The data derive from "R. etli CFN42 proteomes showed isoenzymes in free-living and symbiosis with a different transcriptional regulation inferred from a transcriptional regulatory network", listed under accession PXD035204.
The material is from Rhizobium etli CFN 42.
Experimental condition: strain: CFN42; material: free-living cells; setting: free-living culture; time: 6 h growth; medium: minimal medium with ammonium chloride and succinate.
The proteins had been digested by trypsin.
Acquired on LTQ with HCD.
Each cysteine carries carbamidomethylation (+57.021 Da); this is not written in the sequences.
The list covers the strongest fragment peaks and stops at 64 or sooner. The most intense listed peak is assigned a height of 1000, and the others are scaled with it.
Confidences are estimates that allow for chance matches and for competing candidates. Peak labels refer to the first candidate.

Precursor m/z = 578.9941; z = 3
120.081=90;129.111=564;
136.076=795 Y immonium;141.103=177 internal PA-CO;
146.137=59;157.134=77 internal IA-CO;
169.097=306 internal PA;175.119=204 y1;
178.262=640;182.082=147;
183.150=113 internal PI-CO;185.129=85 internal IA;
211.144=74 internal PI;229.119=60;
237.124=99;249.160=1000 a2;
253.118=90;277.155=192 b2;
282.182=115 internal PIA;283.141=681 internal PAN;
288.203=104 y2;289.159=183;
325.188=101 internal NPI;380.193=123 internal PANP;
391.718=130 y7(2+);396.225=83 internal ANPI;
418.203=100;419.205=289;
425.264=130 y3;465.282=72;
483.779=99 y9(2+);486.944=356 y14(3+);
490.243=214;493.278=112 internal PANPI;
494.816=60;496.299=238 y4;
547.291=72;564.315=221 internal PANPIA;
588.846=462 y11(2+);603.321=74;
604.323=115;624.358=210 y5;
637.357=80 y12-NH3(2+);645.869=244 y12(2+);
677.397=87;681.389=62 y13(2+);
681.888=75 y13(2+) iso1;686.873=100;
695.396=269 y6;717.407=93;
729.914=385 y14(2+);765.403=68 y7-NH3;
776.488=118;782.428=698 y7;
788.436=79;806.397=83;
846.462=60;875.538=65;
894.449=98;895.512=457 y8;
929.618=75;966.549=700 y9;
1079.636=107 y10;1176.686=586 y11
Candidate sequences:
- LYPANPIALSAQAHLR (prob. 99%)
PTMs: none
Calculated monoisotopic mass: 1733.9577 Da
Explained intensity: 72%
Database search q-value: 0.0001
Neutral mass: 1733.960 Da
Stretches of unproven order: L1-Y2